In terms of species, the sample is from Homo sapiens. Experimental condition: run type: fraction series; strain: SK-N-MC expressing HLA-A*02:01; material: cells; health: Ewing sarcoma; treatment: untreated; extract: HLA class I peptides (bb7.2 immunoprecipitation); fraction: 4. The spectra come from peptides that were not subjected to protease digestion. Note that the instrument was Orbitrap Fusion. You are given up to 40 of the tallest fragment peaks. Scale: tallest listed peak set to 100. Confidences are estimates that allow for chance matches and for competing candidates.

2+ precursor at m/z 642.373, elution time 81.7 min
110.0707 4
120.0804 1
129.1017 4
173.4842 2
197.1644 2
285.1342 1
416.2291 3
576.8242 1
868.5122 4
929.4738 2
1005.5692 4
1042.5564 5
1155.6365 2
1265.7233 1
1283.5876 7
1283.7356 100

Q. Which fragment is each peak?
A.
  416.23 y3
  929.47 y8
  1042.56 y9
  1155.64 y10
  868.51 b8
  1005.57 b9
  576.82 b10(2+)
  1283.74 parent
  110.07 H immonium
  120.08 F immonium

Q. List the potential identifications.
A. KIIEDLGVHFL, secure, 99%